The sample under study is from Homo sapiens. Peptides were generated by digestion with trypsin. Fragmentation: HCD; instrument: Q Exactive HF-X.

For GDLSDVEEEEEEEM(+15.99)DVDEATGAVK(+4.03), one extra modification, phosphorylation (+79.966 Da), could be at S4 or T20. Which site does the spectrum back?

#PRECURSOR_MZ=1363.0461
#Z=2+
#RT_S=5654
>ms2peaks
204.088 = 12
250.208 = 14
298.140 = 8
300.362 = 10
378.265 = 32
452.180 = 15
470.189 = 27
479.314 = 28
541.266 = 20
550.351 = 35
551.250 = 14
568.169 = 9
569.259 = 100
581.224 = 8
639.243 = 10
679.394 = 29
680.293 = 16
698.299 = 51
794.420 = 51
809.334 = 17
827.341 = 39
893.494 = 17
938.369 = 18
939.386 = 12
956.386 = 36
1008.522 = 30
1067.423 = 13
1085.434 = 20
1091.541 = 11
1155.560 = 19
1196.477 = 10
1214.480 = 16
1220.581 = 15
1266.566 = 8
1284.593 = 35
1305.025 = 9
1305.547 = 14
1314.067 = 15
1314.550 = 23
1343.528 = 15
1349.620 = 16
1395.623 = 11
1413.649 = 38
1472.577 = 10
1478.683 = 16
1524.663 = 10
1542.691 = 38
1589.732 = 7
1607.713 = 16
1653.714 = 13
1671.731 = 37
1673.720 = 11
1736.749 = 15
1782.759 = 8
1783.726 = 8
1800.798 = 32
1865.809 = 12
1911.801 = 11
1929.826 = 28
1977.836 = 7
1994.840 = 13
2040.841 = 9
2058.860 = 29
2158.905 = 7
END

The position is S4, as in GDLS(+79.97)DVEEEEEEEM(+15.99)DVDEATGAVK(+4.03). The fragment evidence, y8 at 794.420, y13 at 1413.649 and y14 at 1542.691, agrees with S4 but not with T20.

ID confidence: near certain, 99%
Peak identities: y2 at 250.208, y4 at 378.265, y5 at 479.314, y6 at 550.351, y7 at 679.394, y8 at 794.420, y9 at 893.494, y10 at 1008.522, y11 at 1155.560, y12 at 1284.593, y13 at 1413.649, y14 at 1542.691, y15 at 1671.731, y16 at 1800.798, y17 at 1929.826, y18 at 2058.860, b5 at 568.169, y12-H2O at 1266.566, y13-H2O at 1395.623, y14-CH4SO at 1478.683, y14-H2O at 1524.663, y15-H2O at 1653.714, y16-H2O at 1782.759, y16-NH3 at 1783.726, y17-CH4SO at 1865.809, y17-H2O at 1911.801, y18-H2O at 2040.841, b5-H3PO4 at 470.189, b6-H3PO4 at 569.259, b7-H3PO4 at 698.299, b8-H3PO4 at 827.341, b9-H3PO4 at 956.386, b10-H3PO4 at 1085.434, b11-H3PO4 at 1214.480, b12-H3PO4 at 1343.528, b13-H3PO4 at 1472.577, parent-H3PO4++ at 1314.067